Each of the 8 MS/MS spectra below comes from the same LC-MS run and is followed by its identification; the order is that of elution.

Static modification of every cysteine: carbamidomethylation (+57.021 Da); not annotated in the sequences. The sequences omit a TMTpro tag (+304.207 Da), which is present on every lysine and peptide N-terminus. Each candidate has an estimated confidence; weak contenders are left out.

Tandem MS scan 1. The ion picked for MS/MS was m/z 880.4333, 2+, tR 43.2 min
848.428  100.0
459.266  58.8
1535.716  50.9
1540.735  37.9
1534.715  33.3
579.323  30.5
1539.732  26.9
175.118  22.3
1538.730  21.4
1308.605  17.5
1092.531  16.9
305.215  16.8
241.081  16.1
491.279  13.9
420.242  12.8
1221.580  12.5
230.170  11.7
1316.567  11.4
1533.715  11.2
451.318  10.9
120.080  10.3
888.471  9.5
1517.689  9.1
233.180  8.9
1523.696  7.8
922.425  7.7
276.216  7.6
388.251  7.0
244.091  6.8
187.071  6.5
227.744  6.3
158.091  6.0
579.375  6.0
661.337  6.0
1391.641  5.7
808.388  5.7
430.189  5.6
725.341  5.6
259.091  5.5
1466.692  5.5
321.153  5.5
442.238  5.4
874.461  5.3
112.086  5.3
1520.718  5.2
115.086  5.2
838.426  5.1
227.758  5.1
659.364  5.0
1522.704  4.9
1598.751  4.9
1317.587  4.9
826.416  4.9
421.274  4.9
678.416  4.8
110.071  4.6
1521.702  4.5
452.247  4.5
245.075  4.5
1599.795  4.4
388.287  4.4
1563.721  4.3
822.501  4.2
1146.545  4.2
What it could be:
1. M[+15.9949]SEGINFSDNLGR (confidence 99%)
Modified residues: oxidation on M1
Precursor mass error: -0.6 ppm
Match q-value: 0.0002
Order not shown by the fragments: F7-D9, N10-G12
Marked peaks: 112.086 [immonium R-NH3], 120.080 [immonium F], 158.091 [y1-NH3], 175.118 [y1], 305.215 [intact tag], 430.189 [internal SDNL], 442.238 [y4-NH3], 452.247 [b1], 459.266 [y4], 725.341 [b4], 808.388 [y7], 838.426 [b5], 848.428 [precursor-CH4SO^2], 888.471 [b6-CH4SO], 922.425 [y8], 1092.531 [y10], 1221.580 [y11], 1308.605 [y12]

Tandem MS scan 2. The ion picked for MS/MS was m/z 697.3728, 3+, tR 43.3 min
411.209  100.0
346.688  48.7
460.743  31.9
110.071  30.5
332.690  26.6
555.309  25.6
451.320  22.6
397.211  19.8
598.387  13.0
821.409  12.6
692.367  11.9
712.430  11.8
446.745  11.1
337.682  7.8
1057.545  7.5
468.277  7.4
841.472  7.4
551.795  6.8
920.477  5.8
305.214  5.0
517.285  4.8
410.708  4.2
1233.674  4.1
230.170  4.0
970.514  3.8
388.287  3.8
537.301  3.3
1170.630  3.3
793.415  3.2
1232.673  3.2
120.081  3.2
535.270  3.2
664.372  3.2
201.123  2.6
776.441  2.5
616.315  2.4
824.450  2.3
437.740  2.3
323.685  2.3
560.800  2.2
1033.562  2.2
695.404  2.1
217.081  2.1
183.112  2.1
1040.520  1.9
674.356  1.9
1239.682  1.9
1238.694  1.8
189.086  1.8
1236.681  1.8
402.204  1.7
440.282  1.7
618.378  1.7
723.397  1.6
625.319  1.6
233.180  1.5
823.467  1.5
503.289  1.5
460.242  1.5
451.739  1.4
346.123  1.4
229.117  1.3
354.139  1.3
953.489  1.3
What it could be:
1. YSHEVLSEENFK (confidence 99%)
Modified residues: only the fixed ones
Precursor mass error: -0.5 ppm
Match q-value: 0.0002
Protein: Zinc finger CCCH-type antiviral protein 1 (ZC3HAV1, Q7Z2W4)
Order not shown by the fragments: none
Marked peaks: 110.071 [immonium H], 120.081 [immonium F], 183.112 [internal LS-H2O], 189.086 [internal SE-CO], 201.123 [internal LS], 217.081 [internal SE], 229.117 [internal EV], 305.214 [intact tag], 337.682 [b3-H2O^2], 346.123 [internal SEE], 346.688 [b3^2], 354.139 [internal SHE], 402.204 [b4-H2O^2], 411.209 [b4^2], 440.282 [a1], 451.320 [y1], 451.739 [b5-H2O^2], 460.743 [b5^2], 468.277 [b1], 517.285 [b6^2], 537.301 [b2-H2O], 551.795 [b7-H2O^2], 555.309 [b2], 560.800 [b7^2], 598.387 [y2], 616.315 [b8-H2O^2], 625.319 [b8^2], 664.372 [a3], 674.356 [b3-H2O], 692.367 [b3], 695.404 [y3-NH3], 712.430 [y3], 793.415 [a4], 821.409 [b4], 823.467 [y4-H2O], 824.450 [y4-NH3], 841.472 [y4], 920.477 [b5], 953.489 [y5-NH3], 970.514 [y5], 1033.562 [b6], 1040.520 [y6-NH3], 1057.545 [y6], 1170.630 [y7]

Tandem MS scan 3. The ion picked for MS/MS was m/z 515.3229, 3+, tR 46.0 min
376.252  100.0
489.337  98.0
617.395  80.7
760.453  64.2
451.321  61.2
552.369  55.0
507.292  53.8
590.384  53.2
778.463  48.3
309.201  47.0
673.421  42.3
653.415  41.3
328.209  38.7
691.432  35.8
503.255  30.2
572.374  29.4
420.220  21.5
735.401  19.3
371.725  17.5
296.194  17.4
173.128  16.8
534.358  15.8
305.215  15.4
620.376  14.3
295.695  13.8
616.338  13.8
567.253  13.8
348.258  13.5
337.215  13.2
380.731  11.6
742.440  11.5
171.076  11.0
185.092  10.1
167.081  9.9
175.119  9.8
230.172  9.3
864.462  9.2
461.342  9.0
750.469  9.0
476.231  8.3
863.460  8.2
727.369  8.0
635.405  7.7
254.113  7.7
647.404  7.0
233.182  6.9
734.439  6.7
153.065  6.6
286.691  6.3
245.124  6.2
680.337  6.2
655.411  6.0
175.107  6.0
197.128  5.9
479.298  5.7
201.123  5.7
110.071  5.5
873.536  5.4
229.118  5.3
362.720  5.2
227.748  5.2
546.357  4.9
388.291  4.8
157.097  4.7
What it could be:
1. AITTSLTTK (confidence 99%)
Modified residues: only the fixed ones
Precursor mass error: -0.6 ppm
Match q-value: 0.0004
Protein: UDP-glucose:glycoprotein glucosyltransferase 1 (UGGT1, Q9NYU2)
Order not shown by the fragments: none
Marked peaks: 173.128 [internal SL-CO], 201.123 [internal SL], 305.215 [intact tag], 348.258 [a1], 376.252 [b1], 451.321 [y1], 461.342 [a2], 489.337 [b2], 534.358 [y2-H2O], 552.369 [y2], 572.374 [b3-H2O], 590.384 [b3], 635.405 [y3-H2O], 653.415 [y3], 673.421 [b4-H2O], 691.432 [b4], 750.469 [a5], 760.453 [b5-H2O], 778.463 [b5], 873.536 [b6-H2O]

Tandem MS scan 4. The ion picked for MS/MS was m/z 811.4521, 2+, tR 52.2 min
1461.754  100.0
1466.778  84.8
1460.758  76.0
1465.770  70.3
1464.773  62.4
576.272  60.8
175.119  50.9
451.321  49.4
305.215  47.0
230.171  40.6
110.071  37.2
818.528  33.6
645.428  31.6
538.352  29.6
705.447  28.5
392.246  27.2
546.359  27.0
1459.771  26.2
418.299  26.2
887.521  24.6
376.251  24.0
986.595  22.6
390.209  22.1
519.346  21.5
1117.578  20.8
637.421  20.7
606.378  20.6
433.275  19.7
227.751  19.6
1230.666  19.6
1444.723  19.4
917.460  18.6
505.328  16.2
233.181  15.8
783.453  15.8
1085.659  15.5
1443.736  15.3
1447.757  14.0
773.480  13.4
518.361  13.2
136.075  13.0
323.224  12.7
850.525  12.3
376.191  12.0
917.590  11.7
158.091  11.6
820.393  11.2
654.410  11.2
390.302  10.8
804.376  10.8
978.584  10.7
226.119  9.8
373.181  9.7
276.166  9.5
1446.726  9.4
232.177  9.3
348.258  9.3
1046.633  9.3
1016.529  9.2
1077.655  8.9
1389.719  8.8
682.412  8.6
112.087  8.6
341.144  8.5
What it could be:
1. SITVLVEGENTR (confidence 90%)
Modified residues: only the fixed ones
Precursor mass error: -6.8 ppm
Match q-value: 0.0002
Protein: DNA replication licensing factor MCM7 (MCM7, P33993)
Order not shown by the fragments: G8-E9
Marked peaks: 112.087 [immonium R-NH3], 158.091 [y1-NH3], 175.119 [y1], 276.166 [y2], 305.215 [intact tag], 373.181 [y3-NH3], 390.209 [y3], 392.246 [b1], 505.328 [b2], 576.272 [y5], 606.378 [b3], 705.447 [b4], 804.376 [y7], 818.528 [b5], 917.460 [y8], 917.590 [b6], 1016.529 [y9], 1046.633 [b7], 1085.659 [b8-H2O], 1117.578 [y10], 1230.666 [y11]

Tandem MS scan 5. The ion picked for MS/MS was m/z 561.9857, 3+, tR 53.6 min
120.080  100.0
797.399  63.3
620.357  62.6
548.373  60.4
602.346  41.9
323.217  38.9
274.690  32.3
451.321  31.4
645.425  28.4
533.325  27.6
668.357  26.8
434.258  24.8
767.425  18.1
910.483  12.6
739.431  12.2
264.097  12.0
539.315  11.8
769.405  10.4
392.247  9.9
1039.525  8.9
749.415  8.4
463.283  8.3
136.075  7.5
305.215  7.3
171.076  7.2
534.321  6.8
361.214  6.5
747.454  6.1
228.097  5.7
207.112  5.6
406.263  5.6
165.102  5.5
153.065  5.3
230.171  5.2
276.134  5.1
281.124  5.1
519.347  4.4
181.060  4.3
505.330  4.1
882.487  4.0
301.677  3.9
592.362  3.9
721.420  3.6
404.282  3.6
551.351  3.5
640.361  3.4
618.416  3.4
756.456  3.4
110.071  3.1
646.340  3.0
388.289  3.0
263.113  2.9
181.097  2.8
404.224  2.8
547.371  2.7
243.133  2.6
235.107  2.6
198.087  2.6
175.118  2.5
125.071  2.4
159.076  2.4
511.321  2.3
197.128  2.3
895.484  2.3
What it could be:
1. SFEELEPPK (confidence 99%)
Modified residues: only the fixed ones
Precursor mass error: -1.4 ppm
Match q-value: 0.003
Protein: Phosphorylase b kinase regulatory subunit beta (PHKB, Q93100)
Order not shown by the fragments: none
Marked peaks: 120.080 [immonium F], 243.133 [internal EL], 274.690 [y2^2], 305.215 [intact tag], 323.217 [y3^2], 392.247 [b1], 451.321 [y1], 511.321 [a2], 539.315 [b2], 548.373 [y2], 640.361 [a3], 645.425 [y3], 668.357 [b3], 756.456 [y4-H2O], 769.405 [a4], 797.399 [b4], 882.487 [a5], 910.483 [b5], 1039.525 [b6]

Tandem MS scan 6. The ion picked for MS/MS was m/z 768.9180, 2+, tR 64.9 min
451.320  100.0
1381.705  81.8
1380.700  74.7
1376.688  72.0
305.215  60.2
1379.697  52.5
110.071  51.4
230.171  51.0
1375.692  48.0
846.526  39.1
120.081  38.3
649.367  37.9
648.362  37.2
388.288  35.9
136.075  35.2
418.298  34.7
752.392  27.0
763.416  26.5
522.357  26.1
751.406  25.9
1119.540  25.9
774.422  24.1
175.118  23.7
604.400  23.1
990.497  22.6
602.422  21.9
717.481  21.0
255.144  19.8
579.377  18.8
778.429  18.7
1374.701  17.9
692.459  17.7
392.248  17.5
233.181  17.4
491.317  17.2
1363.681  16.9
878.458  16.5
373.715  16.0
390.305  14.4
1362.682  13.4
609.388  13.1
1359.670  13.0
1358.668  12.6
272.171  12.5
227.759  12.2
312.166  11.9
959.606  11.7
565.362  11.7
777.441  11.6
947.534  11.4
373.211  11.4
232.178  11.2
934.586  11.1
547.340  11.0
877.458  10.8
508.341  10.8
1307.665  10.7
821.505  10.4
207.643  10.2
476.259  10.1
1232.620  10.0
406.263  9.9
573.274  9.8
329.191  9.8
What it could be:
1. LESELANFGPR (confidence 99%)
Modified residues: only the fixed ones
Precursor mass error: -3.5 ppm
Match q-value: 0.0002
Protein: Structural maintenance of chromosomes protein 1A (SMC1A, Q14683)
Order not shown by the fragments: S3-E4, L5-A6
Marked peaks: 120.081 [immonium F], 175.118 [y1], 255.144 [y2-NH3], 272.171 [y2], 305.215 [intact tag], 312.166 [y3-NH3], 329.191 [y3], 390.305 [a1], 418.298 [b1], 476.259 [y4], 547.340 [b2], 573.274 [y5-NH3], 763.416 [b4], 774.422 [y7], 947.534 [b6], 990.497 [y9], 1119.540 [y10]

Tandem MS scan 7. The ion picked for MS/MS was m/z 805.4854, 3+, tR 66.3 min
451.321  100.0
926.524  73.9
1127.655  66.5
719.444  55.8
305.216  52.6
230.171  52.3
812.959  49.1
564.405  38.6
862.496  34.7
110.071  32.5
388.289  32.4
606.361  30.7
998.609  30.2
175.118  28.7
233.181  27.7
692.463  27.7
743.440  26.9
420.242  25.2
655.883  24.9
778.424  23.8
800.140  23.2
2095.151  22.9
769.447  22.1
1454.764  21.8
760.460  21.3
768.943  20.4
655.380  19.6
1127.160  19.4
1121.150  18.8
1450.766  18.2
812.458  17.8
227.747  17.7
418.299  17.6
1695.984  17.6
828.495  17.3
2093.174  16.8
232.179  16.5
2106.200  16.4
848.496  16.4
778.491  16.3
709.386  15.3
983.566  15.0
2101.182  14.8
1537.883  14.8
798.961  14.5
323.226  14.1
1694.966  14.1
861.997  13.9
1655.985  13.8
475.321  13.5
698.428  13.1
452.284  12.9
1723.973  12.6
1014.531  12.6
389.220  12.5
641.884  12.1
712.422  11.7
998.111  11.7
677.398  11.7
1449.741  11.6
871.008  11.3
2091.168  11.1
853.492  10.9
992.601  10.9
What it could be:
1. DALRPPLQNINSVQLK (confidence 99%)
Modified residues: only the fixed ones
Precursor mass error: +1.7 ppm
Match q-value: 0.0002
Protein: Cytoskeleton-associated protein 5 (CKAP5, Q14008)
Order not shown by the fragments: A2-R4, P5-N9
Marked peaks: 305.216 [intact tag], 420.242 [b1], 451.321 [y1], 564.405 [y2], 655.380 [b9^2], 655.883 [b9^2 M+1], 692.463 [y3], 743.440 [b4-NH3], 760.460 [b4], 768.943 [b11^2], 769.447 [b11^2 M+1], 812.458 [b12^2], 853.492 [b13-NH3^2], 861.997 [b13^2], 992.601 [y6], 998.111 [y15^2]

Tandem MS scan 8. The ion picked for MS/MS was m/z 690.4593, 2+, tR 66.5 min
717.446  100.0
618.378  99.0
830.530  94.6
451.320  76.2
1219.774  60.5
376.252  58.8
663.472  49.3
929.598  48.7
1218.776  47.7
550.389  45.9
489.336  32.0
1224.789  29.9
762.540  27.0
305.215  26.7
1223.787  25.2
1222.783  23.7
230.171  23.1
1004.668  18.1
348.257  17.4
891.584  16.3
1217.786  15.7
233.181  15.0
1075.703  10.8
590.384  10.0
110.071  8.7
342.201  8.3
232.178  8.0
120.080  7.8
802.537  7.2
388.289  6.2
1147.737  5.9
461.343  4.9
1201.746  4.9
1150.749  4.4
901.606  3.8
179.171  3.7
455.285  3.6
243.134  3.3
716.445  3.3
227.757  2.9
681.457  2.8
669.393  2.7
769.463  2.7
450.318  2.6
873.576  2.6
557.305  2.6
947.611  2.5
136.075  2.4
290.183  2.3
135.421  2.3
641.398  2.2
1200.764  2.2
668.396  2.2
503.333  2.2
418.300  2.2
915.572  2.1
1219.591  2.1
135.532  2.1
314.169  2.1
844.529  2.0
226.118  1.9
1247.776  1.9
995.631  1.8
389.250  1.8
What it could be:
1. ALEVLVK (confidence 99%)
Modified residues: only the fixed ones
Precursor mass error: -0.3 ppm
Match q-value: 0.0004
Protein: ATP-dependent RNA helicase DDX55 (DDX55, Q8NHQ9)
Order not shown by the fragments: none
Marked peaks: 243.134 [internal LE], 305.215 [intact tag], 342.201 [internal LEV], 348.257 [a1], 376.252 [b1], 451.320 [y1], 455.285 [internal LEVL], 461.343 [a2], 489.336 [b2], 550.389 [y2], 590.384 [a3], 618.378 [b3], 663.472 [y3], 681.457 [precursor-H2O^2], 717.446 [b4], 762.540 [y4], 802.537 [a5], 830.530 [b5], 873.576 [y5-H2O], 891.584 [y5], 901.606 [a6], 929.598 [b6], 1004.668 [y6]

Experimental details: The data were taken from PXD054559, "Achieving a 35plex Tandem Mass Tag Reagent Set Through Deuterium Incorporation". organism=Homo sapiens. Experimental condition: material: cells. The proteins had been digested by trypsin. Ion dissociation was performed by HCD.